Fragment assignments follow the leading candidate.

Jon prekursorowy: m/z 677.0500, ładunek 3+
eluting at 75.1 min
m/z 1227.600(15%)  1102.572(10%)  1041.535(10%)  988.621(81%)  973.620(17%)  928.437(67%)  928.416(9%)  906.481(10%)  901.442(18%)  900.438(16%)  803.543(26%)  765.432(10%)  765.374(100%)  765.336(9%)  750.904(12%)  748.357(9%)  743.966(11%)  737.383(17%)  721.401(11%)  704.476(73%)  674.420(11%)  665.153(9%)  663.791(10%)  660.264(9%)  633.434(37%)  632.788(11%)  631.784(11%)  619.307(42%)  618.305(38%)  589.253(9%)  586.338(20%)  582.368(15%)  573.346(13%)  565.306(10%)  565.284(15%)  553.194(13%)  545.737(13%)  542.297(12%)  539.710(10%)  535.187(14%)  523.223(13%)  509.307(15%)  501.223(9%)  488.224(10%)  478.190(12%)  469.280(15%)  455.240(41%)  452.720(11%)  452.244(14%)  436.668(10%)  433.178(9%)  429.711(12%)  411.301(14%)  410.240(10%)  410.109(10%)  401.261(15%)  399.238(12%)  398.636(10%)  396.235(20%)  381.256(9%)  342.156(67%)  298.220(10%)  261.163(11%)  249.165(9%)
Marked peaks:
261.16 internal-FI
342.16 b2
411.30 internal-AILL
455.24 b3
618.31 b4
633.43 y5
704.48 y6
737.38 a5
765.37 b5
803.54 y7
900.44 a6
928.44 b6
988.62 y9
1041.54 b7
Candidates: {"(+57.02)-HFIYFYLGQVAILLFK": "likely, 70%", "H(+57.02)FIYFYLGQVAILLFK": "long shot, 5%"}
Same sequence; the site is what is uncertain.
Precursor neutral mass: 2028.128 Da

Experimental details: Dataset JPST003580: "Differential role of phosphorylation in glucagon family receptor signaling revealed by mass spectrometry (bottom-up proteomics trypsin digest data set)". Species of origin: Homo sapiens. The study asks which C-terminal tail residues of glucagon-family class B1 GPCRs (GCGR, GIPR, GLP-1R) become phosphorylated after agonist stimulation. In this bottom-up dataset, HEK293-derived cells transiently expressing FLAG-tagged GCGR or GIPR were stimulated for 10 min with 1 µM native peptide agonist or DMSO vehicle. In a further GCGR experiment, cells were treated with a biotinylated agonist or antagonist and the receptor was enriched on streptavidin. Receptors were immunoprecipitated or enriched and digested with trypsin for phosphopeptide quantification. Recorded for this sample: strain: FreeStyle 293-F; material: cells; treatment: vehicle (DMSO); time: 10 min. Protease: trypsin.